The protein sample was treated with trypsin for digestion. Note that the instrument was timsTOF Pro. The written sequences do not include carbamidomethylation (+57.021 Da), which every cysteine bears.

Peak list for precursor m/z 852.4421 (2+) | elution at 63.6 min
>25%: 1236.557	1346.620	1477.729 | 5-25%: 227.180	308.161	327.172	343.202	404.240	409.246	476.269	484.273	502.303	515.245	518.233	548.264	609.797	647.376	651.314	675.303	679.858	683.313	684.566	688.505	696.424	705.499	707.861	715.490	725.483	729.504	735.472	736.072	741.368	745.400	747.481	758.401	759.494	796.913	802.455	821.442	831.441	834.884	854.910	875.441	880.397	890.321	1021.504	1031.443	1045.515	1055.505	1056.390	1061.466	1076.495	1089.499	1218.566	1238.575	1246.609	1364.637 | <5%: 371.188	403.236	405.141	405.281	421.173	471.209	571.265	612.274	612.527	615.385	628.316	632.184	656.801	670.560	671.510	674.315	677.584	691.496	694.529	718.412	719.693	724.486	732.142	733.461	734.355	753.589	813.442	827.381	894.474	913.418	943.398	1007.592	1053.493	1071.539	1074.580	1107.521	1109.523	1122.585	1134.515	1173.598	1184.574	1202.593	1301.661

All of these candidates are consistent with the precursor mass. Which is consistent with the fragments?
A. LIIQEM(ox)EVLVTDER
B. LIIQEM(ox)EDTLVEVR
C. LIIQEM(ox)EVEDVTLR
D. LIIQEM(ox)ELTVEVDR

Candidate B. Matched b and y ion counts: 5 for A, 11 for B, 5 for C and 5 for D.

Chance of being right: 0.99
Ions assigned:
ion	m/z
y3	403.24
y4	502.30
y5	615.39
y7	831.44
y9	1107.52
y10	1236.56
y11	1364.64
y12	1477.73
b9	1089.50
b10	1202.59
b11	1301.66
y7-H2O	813.44
y10-H2O	1218.57
y10-H2O++	609.80
y11-H2O	1346.62
y11-NH3++	674.32
b10-H2O	1184.57
int(IQE)	371.19
int(QEM(ox))	405.14
int(IIQE)	484.27